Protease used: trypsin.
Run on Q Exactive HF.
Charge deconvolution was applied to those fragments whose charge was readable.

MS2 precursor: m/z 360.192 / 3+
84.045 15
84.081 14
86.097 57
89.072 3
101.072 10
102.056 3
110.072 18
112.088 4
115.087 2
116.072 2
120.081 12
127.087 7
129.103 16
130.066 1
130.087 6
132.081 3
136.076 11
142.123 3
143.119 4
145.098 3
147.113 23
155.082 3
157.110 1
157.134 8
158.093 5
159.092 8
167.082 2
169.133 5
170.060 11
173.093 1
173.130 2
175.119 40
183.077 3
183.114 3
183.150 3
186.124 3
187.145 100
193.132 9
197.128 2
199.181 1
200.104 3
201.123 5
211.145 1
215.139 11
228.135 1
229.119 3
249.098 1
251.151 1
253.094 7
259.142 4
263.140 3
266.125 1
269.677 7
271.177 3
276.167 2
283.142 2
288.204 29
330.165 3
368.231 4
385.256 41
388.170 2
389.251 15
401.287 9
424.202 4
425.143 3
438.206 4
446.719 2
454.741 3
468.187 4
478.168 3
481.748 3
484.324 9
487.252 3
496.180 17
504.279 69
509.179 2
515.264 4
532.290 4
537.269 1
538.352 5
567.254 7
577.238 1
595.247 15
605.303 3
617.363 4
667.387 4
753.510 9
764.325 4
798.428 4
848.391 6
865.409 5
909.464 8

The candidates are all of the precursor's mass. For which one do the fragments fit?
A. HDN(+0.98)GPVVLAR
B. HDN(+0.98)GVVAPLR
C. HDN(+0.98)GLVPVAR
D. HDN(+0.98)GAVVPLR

It is D, HDN(+0.98)GAVVPLR.

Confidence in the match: strong, 95%
Fragment matches:
86.097,Imm-L/I
110.072,Imm-H
112.088,Imm-R-NH3
157.110,y1-H2O
158.093,y1-NH3
175.119,y1
193.132,y3++
228.135,internal GAV
253.094,b2
271.177,y2-NH3
276.167,y8+++
288.204,y2
368.231,y3-NH3
385.256,y3
425.143,b4
468.187,a5
478.168,b5-H2O
484.324,y4
496.180,b5
567.254,a6
577.238,b6-H2O
595.247,b6